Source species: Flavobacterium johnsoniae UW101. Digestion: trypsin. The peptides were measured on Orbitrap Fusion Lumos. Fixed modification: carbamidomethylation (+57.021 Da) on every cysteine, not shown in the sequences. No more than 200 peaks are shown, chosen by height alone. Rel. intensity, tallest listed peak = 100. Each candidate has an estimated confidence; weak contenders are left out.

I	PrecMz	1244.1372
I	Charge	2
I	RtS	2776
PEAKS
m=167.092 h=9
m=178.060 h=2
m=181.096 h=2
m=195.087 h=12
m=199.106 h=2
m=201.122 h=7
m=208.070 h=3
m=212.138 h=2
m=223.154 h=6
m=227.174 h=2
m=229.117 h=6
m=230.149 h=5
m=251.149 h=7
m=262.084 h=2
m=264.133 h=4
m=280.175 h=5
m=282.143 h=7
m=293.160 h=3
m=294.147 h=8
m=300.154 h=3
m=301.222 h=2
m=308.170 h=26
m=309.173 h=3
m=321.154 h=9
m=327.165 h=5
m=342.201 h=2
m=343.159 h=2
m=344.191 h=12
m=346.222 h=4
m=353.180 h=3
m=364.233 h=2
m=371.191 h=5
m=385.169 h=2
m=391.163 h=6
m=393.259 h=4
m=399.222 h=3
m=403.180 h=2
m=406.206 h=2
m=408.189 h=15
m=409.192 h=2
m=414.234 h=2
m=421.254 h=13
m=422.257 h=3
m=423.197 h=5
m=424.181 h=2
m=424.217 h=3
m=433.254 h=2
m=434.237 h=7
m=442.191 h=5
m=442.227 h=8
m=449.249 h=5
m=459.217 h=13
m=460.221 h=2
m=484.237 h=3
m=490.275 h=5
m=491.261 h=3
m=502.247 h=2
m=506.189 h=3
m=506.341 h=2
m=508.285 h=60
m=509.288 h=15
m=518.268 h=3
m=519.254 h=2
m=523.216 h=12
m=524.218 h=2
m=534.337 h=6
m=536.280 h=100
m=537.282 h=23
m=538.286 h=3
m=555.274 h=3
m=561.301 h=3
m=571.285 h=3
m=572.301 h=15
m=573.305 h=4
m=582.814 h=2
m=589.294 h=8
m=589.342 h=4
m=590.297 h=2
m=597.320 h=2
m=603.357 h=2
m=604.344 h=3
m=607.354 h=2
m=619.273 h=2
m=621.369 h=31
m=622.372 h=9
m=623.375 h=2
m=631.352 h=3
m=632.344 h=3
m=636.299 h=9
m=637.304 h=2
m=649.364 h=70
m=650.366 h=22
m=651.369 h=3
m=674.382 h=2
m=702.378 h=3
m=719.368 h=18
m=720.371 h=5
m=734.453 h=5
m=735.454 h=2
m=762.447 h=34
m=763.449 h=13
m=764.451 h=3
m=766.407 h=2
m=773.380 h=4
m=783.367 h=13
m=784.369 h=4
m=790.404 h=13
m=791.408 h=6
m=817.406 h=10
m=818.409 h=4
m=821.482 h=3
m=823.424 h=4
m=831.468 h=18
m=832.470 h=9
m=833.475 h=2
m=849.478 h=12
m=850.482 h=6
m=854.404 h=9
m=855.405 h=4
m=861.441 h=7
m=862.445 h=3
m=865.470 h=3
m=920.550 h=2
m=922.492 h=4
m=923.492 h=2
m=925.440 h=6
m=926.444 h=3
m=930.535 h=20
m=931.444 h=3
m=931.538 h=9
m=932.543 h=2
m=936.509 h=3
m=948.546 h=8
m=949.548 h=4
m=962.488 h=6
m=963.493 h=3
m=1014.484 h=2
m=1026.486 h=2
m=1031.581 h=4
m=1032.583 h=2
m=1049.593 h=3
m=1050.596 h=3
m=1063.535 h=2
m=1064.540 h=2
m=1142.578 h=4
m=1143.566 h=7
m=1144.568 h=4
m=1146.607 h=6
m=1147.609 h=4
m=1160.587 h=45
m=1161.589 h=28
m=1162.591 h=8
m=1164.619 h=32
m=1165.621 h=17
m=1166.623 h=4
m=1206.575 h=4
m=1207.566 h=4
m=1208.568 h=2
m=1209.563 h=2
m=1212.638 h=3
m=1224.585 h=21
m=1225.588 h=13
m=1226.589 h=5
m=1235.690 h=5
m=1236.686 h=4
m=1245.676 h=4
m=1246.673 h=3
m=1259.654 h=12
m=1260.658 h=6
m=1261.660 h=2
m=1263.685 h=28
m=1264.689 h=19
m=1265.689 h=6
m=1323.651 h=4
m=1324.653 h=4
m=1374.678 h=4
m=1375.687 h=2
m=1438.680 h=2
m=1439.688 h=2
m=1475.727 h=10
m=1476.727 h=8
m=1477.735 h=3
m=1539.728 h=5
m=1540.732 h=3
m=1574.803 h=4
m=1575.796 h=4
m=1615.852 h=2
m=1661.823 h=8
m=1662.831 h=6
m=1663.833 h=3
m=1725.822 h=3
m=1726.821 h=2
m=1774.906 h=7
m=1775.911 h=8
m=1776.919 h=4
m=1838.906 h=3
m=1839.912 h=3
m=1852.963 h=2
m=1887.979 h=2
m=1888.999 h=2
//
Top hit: DIIGHILSVTDVPTTAAFLDNM(+15.99)K
ID confidence: firm
Modifications: oxidation on M22
Chemical formula: C110H179N27O36S
Calculated mass: 2486.2727 Da
Share of listed intensity explained: 86%
Bond coverage: 19 of 22
Species: Flavobacterium johnsoniae
Neutral mass: 2486.260 Da
Fragment annotation: 294.147 (y2), 408.189 (y3), 523.216 (y4), 636.299 (y5), 783.367 (y6), 854.404 (y7), 925.440 (y8), 1026.486 (y9), 1224.585 (y11), 1323.651 (y12), 1438.680 (y13), 1539.728 (y14), 1725.822 (y16), 1838.906 (y17), 229.117 (b2), 342.201 (b3), 399.222 (b4), 536.280 (b5), 649.364 (b6), 762.447 (b7), 849.478 (b8), 948.546 (b9), 1049.593 (b10), 1164.619 (b11), 582.814 (b11(2+)), 1263.685 (b12), 632.344 (b12(2+)), 230.149 (y2-CH4SO), 344.191 (y3-CH4SO), 391.163 (y3-NH3), 459.217 (y4-CH4SO), 506.189 (y4-NH3), 572.301 (y5-CH4SO), 619.273 (y5-NH3), 719.368 (y6-CH4SO), 790.404 (y7-CH4SO), 861.441 (y8-CH4SO), 962.488 (y9-CH4SO), 1063.535 (y10-CH4SO), 1160.587 (y11-CH4SO), 1206.575 (y11-H2O), 1207.566 (y11-NH3), 1259.654 (y12-CH4SO), 1374.678 (y13-CH4SO), 1475.727 (y14-CH4SO), 1574.803 (y15-CH4SO), 1661.823 (y16-CH4SO), 1774.906 (y17-CH4SO), 518.268 (b5-H2O), 631.352 (b6-H2O), 831.468 (b8-H2O), 930.535 (b9-H2O), 1031.581 (b10-H2O), 1146.607 (b11-H2O), 1615.852 (b16-H2O), 201.122 (a2), 508.285 (a5), 621.369 (a6), 734.453 (a7), 821.482 (a8), 920.550 (a9), 1235.690 (a12), 167.092 (internal-GH-CO), 181.096 (internal-PT-H2O), 195.087 (internal-GH), 199.106 (internal-PT), 223.154 (internal-HI-CO), 227.174 (internal-II), 251.149 (internal-HI), 262.084 (internal-NM(+15.99)), 282.143 (internal-PTT-H2O), 300.154 (internal-PTT), 308.170 (internal-IGH), 343.159 (internal-LDN), 364.233 (internal-HIL), 371.191 (internal-PTTA), 403.180 (internal-SVTD), 421.254 (internal-IIGH), 442.227 (internal-PTTAA), 589.294 (internal-PTTAAF), 309.173 (internal-IGH iso1), 409.192 (y3 iso1), 422.257 (internal-IIGH iso1), 460.221 (y4-CH4SO iso1), 509.288 (a5 iso1), 524.218 (y4 iso1), 537.282 (b5 iso1), 538.286 (b5 iso2), 573.305 (y5-CH4SO iso1), 590.297 (internal-PTTAAF iso1), 622.372 (a6 iso1), 623.375 (a6 iso2), 637.304 (y5 iso1), 650.366 (b6 iso1), 651.369 (b6 iso2), 720.371 (y6-CH4SO iso1), 735.454 (a7 iso1), 763.449 (b7 iso1), 764.451 (b7 iso2), 784.369 (y6 iso1), 791.408 (y7-CH4SO iso1), 832.470 (b8-H2O iso1), 833.475 (b8-H2O iso2), 850.482 (b8 iso1), 855.405 (y7 iso1), 862.445 (y8-CH4SO iso1), 926.444 (y8 iso1), 931.538 (b9-H2O iso1), 932.543 (b9-H2O iso2), 949.548 (b9 iso1), 963.493 (y9-CH4SO iso1), 1032.583 (b10-H2O iso1), 1050.596 (b10 iso1), 1064.540 (y10-CH4SO iso1), 1147.609 (b11-H2O iso1), 1161.589 (y11-CH4SO iso1), 1162.591 (y11-CH4SO iso2), 1165.621 (b11 iso1), 1166.623 (b11 iso2), 1208.568 (y11-NH3 iso1), 1209.563 (y11-NH3 iso2), 1225.588 (y11 iso1), 1226.589 (y11 iso2), 1236.686 (a12 iso1), 1260.658 (y12-CH4SO iso1), 1261.660 (y12-CH4SO iso2), 1264.689 (b12 iso1), 1265.689 (b12 iso2), 1324.653 (y12 iso1), 1375.687 (y13-CH4SO iso1), 1439.688 (y13 iso1), 1476.727 (y14-CH4SO iso1), 1477.735 (y14-CH4SO iso2), 1540.732 (y14 iso1), 1575.796 (y15-CH4SO iso1), 1662.831 (y16-CH4SO iso1), 1663.833 (y16-CH4SO iso2), 1726.821 (y16 iso1), 1775.911 (y17-CH4SO iso1), 1776.919 (y17-CH4SO iso2), 1839.912 (y17 iso1)